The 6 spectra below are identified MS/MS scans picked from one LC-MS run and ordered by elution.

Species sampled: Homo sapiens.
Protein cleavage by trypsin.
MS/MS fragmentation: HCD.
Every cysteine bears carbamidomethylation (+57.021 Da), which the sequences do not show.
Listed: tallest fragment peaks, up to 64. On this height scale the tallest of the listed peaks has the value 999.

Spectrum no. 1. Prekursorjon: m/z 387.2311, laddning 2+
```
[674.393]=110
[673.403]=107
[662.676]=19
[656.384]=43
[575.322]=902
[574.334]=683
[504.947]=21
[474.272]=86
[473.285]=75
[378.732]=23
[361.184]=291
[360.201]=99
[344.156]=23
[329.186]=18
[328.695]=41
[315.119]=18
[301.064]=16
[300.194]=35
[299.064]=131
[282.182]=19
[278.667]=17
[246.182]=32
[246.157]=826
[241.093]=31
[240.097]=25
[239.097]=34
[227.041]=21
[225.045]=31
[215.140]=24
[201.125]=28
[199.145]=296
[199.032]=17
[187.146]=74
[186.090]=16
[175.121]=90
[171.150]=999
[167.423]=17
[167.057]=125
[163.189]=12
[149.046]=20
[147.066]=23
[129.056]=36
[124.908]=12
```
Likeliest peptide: VVTLN(deam)AR - 99%
Theoretical neutral mass: 772.4443 Da
Fragment ions: 171.150 = a2; 175.121 = y1; 187.146 = int. TL-CO; 199.145 = b2; 201.125 = int. VT; 215.140 = int. TL; 246.157 = y2; 282.182 = b3-H2O; 300.194 = b3; 328.695 = y6-H2O++; 329.186 = y6-NH3++; 344.156 = y3-NH3; 361.184 = y3; 474.272 = y4; 575.322 = y5; 656.384 = y6-H2O; 674.393 = y6

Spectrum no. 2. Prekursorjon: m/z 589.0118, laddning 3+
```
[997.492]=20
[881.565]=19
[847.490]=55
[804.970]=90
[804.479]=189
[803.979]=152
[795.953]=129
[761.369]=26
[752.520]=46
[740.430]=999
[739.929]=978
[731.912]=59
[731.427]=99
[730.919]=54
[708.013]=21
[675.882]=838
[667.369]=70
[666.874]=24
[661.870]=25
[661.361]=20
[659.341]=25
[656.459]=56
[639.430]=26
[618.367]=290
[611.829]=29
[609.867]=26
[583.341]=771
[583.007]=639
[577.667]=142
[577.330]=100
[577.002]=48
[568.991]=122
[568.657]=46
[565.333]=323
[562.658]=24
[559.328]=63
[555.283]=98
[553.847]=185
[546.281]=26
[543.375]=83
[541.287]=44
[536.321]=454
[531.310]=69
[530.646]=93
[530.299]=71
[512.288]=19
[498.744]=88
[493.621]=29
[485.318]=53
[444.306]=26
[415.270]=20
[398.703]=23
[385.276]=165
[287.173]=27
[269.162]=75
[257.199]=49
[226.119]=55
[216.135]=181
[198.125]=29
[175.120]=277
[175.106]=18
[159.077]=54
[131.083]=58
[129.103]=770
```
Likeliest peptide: ASKKDEHAELIVLRR - 99%
Theoretical neutral mass: 1764.0006 Da
Fragment ions: 131.083 = a2; 159.077 = b2; 175.120 = y1; 198.125 = int. SK-H2O; 216.135 = int. SK; 257.199 = int. KK; 269.162 = b3-H2O; 287.173 = b3; 385.276 = y6++; 398.703 = b7++; 415.270 = b4; 444.306 = y3; 485.318 = y8++; 493.621 = y12+++; 498.744 = b9++; 512.288 = b5-H2O; 530.299 = b5; 536.321 = y13+++; 543.375 = y4; 546.281 = b10-H2O++; 553.847 = y9++; 555.283 = b10++; 565.333 = y14+++; 583.007 = prec-H2O+++; 583.341 = prec-NH3+++; 611.829 = b11++; 618.367 = y10++; 639.430 = y5-NH3; 656.459 = y5; 659.341 = b6; 661.361 = b12++; 666.874 = y11-H2O++; 667.369 = y11-NH3++; 675.882 = y11++; 730.919 = y12-H2O++; 739.929 = y12++; 740.430 = y12++ M+1; 752.520 = y6-NH3; 795.953 = b14++; 803.979 = y13++; 804.479 = y13++ M+1; 847.490 = y14++; 881.565 = y7-NH3

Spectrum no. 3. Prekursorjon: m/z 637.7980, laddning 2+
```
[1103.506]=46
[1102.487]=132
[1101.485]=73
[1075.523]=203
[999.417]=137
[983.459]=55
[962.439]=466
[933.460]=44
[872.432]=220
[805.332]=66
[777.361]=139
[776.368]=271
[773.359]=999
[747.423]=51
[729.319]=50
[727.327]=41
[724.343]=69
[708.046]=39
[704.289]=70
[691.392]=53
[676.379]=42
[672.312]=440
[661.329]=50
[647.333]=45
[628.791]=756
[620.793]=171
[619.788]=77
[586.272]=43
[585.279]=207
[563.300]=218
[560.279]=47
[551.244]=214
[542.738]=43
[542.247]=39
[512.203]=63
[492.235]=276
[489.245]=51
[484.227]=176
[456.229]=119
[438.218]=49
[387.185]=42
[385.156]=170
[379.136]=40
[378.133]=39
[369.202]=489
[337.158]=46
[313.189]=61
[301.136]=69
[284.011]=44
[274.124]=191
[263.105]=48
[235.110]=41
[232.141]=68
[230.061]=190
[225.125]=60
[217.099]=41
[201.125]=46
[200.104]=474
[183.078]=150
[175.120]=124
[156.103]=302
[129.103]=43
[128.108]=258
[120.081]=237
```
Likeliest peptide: LCQ(deam)VTSTDHGR - 98%
Theoretical neutral mass: 1273.5721 Da
Fragment ions: 175.120 = y1; 201.125 = int. VT; 232.141 = y2; 274.124 = b2; 369.202 = y3; 385.156 = b3-H2O; 387.185 = y7++; 484.227 = y4; 492.235 = y9-H2O++; 585.279 = y5; 628.791 = prec-H2O++; 672.312 = y6; 773.359 = y7; 872.432 = y8; 983.459 = y9-H2O

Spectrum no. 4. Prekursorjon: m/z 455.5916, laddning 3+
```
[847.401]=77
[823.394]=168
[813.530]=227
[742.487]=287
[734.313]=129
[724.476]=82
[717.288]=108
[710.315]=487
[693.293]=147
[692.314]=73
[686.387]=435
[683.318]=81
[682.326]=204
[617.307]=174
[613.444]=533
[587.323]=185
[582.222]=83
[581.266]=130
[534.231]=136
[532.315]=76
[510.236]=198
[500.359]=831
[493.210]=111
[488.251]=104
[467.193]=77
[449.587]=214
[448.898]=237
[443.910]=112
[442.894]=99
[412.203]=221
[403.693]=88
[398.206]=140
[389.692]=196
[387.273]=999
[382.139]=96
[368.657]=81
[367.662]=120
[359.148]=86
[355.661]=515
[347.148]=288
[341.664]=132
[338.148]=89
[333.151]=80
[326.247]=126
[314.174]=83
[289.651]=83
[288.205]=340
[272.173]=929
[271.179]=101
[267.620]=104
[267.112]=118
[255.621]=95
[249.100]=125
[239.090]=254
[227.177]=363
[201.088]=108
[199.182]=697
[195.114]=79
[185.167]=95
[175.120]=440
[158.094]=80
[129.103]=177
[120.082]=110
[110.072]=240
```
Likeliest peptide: (ac)-KDEHAELIVLR - 98%
Theoretical neutral mass: 1363.7460 Da
Fragment ions: 110.072 = immonium H; 158.094 = y1-NH3; 175.120 = y1; 267.620 = b4-H2O++; 271.179 = y2-NH3; 288.205 = y2; 314.174 = int. AEL; 326.247 = int. LIV; 338.148 = int. EHA; 367.662 = b6-H2O++; 382.139 = int. DEH; 387.273 = y3; 449.587 = prec-H2O+++; 467.193 = int. EHAE; 500.359 = y4; 534.231 = b4-H2O; 613.444 = y5; 724.476 = y6-H2O; 734.313 = b6-H2O; 742.487 = y6; 813.530 = y7; 847.401 = b7-H2O

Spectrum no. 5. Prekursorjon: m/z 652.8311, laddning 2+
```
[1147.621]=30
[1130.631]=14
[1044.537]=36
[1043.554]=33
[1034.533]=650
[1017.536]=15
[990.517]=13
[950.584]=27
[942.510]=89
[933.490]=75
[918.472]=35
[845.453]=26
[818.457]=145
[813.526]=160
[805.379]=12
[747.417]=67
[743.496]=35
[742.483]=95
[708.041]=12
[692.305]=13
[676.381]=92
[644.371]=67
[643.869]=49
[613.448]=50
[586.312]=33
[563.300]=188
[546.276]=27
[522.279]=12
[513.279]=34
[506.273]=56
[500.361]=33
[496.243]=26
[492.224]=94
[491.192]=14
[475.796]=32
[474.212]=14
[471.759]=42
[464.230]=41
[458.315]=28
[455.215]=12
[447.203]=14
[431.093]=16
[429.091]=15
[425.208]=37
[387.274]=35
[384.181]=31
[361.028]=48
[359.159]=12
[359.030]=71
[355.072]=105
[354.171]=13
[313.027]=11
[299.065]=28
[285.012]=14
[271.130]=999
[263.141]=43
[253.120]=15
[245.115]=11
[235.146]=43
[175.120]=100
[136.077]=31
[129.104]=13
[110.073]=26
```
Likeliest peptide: (ac)-DLTDAAIGPAYR - 99%
Theoretical neutral mass: 1303.6408 Da
Fragment ions: 136.077 = immonium Y; 175.120 = y1; 253.120 = b2-H2O; 271.130 = b2; 354.171 = b3-H2O; 359.159 = int. TDAA; 506.273 = y4; 546.276 = y5-NH3; 563.300 = y5; 676.381 = y6; 747.417 = y7; 818.457 = y8; 933.490 = y9; 1034.533 = y10; 1147.621 = y11

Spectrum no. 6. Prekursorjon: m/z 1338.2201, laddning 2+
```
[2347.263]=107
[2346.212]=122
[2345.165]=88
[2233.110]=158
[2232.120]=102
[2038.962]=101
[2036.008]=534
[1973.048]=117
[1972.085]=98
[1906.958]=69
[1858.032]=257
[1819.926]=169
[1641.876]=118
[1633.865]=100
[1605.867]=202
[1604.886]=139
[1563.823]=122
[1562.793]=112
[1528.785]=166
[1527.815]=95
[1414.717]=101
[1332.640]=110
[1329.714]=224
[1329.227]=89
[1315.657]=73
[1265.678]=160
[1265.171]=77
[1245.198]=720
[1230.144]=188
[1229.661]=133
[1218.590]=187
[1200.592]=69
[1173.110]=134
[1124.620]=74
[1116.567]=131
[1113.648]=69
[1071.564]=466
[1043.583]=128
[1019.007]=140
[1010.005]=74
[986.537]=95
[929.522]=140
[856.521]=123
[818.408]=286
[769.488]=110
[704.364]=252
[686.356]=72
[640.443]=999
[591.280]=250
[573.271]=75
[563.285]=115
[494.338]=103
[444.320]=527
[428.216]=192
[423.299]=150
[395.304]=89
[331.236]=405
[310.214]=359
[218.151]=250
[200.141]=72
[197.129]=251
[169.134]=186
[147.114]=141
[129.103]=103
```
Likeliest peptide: ADLGAYLNPRPPAPEAWSEPVLLAK - 99%
Theoretical neutral mass: 2674.4119 Da
Fragment ions: 129.103 = y1-H2O; 147.114 = y1; 169.134 = int. PV-CO; 197.129 = int. PV; 200.141 = y2-H2O; 218.151 = y2; 310.214 = int. PVL; 331.236 = y3; 423.299 = int. PVLL; 428.216 = b5; 444.320 = y4; 494.338 = int. PVLLA; 563.285 = a6; 573.271 = b6-H2O; 591.280 = b6; 640.443 = y6; 686.356 = b7-H2O; 704.364 = b7; 769.488 = y7; 818.408 = b8; 856.521 = y8; 929.522 = y17++; 986.537 = y18++; 1071.564 = b10; 1113.648 = y10; 1116.567 = b21++; 1124.620 = y20++; 1173.110 = b22++; 1229.661 = b23++; 1245.198 = y23++; 1265.171 = b24++; 1265.678 = b12; 1329.227 = prec-H2O++; 1329.714 = prec-NH3++; 1562.793 = b15; 1604.886 = y15; 1633.865 = b16; 1819.926 = b17; 1858.032 = y17; 1906.958 = b18; 1972.085 = y18; 2036.008 = b19; 2232.120 = b21; 2233.110 = b21 M+1